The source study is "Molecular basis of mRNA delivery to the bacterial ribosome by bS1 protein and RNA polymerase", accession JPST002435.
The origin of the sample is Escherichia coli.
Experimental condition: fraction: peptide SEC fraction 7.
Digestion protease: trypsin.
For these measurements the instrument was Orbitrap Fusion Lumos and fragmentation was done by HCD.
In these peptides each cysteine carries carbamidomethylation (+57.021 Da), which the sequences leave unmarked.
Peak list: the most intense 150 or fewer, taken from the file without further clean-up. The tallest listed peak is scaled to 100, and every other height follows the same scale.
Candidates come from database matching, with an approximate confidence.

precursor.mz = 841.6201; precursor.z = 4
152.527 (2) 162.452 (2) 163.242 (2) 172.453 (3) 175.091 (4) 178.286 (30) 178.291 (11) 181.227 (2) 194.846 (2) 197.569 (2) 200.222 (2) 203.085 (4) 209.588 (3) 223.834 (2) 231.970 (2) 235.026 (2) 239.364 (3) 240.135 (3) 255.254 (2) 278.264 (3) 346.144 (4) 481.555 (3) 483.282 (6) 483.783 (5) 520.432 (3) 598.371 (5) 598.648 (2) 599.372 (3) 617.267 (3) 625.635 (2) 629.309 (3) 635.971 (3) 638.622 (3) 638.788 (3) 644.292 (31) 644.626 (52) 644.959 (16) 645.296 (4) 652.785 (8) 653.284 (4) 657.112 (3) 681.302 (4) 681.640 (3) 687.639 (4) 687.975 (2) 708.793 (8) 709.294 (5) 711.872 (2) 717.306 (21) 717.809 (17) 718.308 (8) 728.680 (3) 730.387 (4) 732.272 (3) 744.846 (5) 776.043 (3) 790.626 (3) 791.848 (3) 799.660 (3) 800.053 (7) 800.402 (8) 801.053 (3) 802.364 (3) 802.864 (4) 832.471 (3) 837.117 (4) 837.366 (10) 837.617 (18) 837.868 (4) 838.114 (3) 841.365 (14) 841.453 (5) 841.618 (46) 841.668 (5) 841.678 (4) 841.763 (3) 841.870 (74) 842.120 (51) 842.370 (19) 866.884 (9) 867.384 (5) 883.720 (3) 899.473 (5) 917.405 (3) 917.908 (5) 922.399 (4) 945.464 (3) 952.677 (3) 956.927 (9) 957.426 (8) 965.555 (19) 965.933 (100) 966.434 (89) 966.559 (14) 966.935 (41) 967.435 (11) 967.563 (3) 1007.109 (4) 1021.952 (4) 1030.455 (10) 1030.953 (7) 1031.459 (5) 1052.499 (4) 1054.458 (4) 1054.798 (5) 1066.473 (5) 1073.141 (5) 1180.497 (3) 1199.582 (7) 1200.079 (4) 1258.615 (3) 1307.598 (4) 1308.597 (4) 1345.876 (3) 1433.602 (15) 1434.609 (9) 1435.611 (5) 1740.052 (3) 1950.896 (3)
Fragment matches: 175.091 (a2), 203.085 (b2), 346.144 (b3), 617.267 (b10++), 644.292 (y17+++), 644.626 (y17+++ M+1), 644.959 (y17+++ M+2), 645.296 (y17+++ M+3), 652.785 (b11++), 653.284 (b11++ M+1), 708.793 (b12-NH3++), 709.294 (b12-NH3++ M+1), 717.306 (b12++), 717.809 (b12++ M+1), 718.308 (b12++ M+2), 744.846 (y13++), 800.402 (y7), 802.364 (y14++), 802.864 (y14++ M+1), 837.117 (precursor-H2O++++), 837.366 (precursor-NH3++++), 837.617 (precursor-NH3++++ M+1), 837.868 (precursor-NH3++++ M+2), 838.114 (precursor-NH3++++ M+3), 841.618 (precursor++++), 866.884 (y15++), 867.384 (y15++ M+1), 899.473 (y8), 917.405 (y16++), 917.908 (y16++ M+1), 956.927 (y17-H2O++), 957.426 (y17-H2O++ M+1), 965.933 (y17++), 966.434 (y17++ M+1), 966.935 (y17++ M+2), 967.435 (y17++ M+3), 1030.455 (y18++), 1030.953 (y18++ M+1), 1031.459 (y18++ M+2), 1054.458 (y27+++), 1054.798 (y27+++ M+1), 1180.497 (y21++), 1433.602 (b12), 1434.609 (b12 M+1), 1435.611 (b12 M+2)
Candidate: MAE[+14.0157]ENKWTDNAEPTEDSSDYHVTTSQHAR
Confidence in the match: doubtful, 35%
Close rivals: n/a